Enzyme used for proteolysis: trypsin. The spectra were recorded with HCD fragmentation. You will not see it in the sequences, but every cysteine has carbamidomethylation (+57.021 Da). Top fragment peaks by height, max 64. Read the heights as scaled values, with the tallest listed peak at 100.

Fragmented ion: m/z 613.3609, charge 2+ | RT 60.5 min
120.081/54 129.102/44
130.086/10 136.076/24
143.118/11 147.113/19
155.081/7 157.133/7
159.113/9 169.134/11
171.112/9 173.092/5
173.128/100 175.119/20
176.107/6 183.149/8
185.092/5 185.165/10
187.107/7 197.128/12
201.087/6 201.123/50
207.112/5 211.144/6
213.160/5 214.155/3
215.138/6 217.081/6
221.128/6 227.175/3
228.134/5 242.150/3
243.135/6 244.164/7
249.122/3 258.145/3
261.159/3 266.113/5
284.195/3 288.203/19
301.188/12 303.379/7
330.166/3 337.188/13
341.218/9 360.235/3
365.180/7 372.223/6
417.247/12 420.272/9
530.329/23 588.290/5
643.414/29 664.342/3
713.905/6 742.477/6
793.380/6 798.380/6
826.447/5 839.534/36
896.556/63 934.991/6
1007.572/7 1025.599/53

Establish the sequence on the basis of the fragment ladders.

Precursor: m/z 613.3609; charge: 2+; neutral mass: 1224.707 Da.

y ions read from the C-terminal end; the starting point is water plus a proton (19.018):
y1 175.119: +156.101 = R
y2 288.203: +113.084 = L/I
y3 417.247: +129.044 = E
y4 530.329: +113.082 = L/I
y5 643.414: +113.085 = L/I
y6 742.477: +99.063 = V
y7 839.534: +97.057 = P
y8 896.556: +57.022 = G
y9 1025.599: +129.043 = E
Last y ion to whole peptide (MH+): 200.12 = maybe L/I + S, or T + V; order not shown

Take a proton (1.007) as the start and read the b series from the N-terminus:
b2 201.123: +200.116 = maybe L/I + S, or T + V; order not shown
b3 330.166: +129.043 = E

So far the sequence reads <200.116>EGPVLLELR, with masses in place of the unread parts. Mass does not tell L from I, so L stands for either.

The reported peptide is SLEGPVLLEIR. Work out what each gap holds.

200.116 = SL (calculated 200.116)
The whole peptide comes to 1224.708 Da, against 1224.707 measured.

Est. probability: 99%
Annotation:
155.08	int GP
169.13	int PV-CO
173.13	a2
175.12	y1
185.17	int VL-CO
197.13	int PV
201.12	b2
213.16	int VL
215.14	int LE-CO
227.18	int LL
243.14	int LE
288.20	y2
330.17	b3
417.25	y3
420.27	y7^2
530.33	y4
643.41	y5
742.48	y6
839.53	y7
896.56	y8
1025.60	y9